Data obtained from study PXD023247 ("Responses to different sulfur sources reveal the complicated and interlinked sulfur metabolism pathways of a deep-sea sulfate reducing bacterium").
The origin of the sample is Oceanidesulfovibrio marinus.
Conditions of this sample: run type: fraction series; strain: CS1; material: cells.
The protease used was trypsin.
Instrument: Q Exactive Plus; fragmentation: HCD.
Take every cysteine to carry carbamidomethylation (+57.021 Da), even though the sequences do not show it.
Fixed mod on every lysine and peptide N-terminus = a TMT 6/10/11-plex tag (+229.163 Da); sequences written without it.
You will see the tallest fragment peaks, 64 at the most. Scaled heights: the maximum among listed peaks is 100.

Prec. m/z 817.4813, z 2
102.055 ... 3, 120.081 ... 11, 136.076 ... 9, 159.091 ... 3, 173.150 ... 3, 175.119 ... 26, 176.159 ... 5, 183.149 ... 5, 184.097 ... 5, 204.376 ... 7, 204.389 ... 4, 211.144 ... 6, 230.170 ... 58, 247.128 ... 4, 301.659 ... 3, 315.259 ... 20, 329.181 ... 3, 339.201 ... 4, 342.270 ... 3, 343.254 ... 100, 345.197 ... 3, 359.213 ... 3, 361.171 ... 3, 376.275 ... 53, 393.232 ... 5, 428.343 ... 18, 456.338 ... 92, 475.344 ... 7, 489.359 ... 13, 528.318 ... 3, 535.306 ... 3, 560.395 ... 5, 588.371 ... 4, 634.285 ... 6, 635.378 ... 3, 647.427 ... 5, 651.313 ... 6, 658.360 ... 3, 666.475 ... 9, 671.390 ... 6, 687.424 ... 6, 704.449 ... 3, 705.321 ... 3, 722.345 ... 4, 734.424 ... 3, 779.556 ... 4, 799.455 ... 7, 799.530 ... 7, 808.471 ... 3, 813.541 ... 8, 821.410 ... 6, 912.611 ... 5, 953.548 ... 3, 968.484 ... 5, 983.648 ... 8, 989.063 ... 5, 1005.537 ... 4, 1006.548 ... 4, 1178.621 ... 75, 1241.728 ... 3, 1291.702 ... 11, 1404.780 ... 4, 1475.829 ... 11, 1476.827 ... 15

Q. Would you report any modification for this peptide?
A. No, none.

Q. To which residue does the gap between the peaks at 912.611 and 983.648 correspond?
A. Taking the difference yields 71.037, in agreement with alanine (A), residue mass 71.037.

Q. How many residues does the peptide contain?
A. It contains 12 residues.

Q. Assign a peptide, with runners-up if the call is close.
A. LIPLFVAPSYER
Confidence: high

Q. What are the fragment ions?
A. 102.055 = immonium E | 120.081 = immonium F | 136.076 = immonium Y | 175.119 = y1 | 183.149 = int. IP-CO | 211.144 = int. IP | 230.170 = cleaved tag | 315.259 = a1 | 343.254 = b1 | 428.343 = a2 | 456.338 = b2 | 528.318 = int. PLFVA | 634.285 = y5-NH3 | 651.313 = y5 | 666.475 = b4 | 705.321 = y6-NH3 | 722.345 = y6 | 808.471 = p-H2O²⁺ | 813.541 = b5 | 821.410 = y7 | 912.611 = b6 | 968.484 = y8 | 983.648 = b7 | 1178.621 = y10 | 1291.702 = y11

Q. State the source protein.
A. Universal stress protein (DQK91_14310, A0A6P1ZG32), residues 35 to 46.

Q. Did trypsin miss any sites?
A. No site was missed.